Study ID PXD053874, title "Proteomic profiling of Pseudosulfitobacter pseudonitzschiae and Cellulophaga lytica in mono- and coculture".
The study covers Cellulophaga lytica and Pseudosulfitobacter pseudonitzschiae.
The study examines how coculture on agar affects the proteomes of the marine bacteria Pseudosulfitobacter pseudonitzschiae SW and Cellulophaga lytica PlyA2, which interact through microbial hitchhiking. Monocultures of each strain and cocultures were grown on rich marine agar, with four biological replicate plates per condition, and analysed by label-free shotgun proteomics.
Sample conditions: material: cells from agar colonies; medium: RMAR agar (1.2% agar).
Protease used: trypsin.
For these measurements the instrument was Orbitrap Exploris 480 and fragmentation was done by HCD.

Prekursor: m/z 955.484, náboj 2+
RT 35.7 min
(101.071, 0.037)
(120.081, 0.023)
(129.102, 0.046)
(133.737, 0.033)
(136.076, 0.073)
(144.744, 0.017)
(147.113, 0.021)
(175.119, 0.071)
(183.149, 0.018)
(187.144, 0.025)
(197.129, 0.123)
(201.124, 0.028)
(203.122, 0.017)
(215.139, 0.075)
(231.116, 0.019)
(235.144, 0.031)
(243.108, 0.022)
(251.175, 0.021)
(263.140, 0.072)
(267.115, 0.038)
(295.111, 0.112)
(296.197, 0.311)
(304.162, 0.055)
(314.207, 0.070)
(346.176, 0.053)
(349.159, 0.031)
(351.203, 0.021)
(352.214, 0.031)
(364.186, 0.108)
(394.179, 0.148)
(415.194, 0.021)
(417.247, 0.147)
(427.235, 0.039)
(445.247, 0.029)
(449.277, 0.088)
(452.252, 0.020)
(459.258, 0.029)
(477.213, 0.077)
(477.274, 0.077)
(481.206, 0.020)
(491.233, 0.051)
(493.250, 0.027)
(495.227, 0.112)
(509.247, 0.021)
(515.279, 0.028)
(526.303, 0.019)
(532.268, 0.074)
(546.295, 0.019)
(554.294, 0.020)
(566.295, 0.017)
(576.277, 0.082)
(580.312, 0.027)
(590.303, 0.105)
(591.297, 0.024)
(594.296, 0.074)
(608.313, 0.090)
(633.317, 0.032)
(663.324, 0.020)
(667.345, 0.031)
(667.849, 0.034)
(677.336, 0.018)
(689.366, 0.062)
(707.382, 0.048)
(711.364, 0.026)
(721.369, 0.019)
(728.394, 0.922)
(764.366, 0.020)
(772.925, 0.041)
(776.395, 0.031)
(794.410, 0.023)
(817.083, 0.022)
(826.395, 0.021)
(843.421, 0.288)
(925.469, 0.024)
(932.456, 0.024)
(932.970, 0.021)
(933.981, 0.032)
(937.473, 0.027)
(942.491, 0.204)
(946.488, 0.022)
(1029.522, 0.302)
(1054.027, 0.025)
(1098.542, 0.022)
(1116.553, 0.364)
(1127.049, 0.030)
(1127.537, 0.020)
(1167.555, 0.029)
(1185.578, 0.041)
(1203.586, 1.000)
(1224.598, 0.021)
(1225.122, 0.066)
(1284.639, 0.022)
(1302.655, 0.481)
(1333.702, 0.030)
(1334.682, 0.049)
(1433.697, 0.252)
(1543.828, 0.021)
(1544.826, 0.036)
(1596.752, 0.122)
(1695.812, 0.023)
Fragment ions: 1203.586: y11 | 728.394: y6 | 1302.655: y12 | 1116.553: y10 | 296.197: b3-18 | 1029.522: y9 | 843.421: y7 | 1433.697: y13 | 942.491: y8 | 394.179: internal-VYM | 417.247: y3 | 197.129: b2-18 | 1596.752: y14 | 495.227: internal-TVYM | 295.111: internal-YM | 364.186: internal-TVY | 590.303: b5-18 | 608.313: b5 | 449.277: a4 | 477.274: b4 | 215.139: b2 | 532.268: y4 | 136.076: imm(Y) | 263.140: internal-VY | 175.119: y1 | 314.207: b3 | 689.366: b6-18 | 304.162: y2 | 346.176: internal-TVY-18 | 707.382: b6 | 1185.578: y11-18 | 267.115: internal-YM-28 | 776.395: b7-18 | 235.144: internal-VY-28 | 459.258: b4-18 | 201.124: internal-TV | 580.312: a5 | 493.250: internal-VYMV | 711.364: y6-17 | 187.144: a2 | 925.469: y8-17 | 794.410: b7 | 1284.639: y12-18 | 1098.542: y10-18 | 826.395: y7-17 | 231.116: internal-MV | 203.122: internal-MV-28
Likeliest peptide: ITVYMVSSSVDPVDIER 99%
Monoisotopic mass: 1908.9503 Da | Matched intensity: 80% | Backbone bonds with an ion: 14 of 16 | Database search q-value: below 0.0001 | Species: Cellulophaga lytica | Order not fixed by the main ion series: I1-T2, P12-V13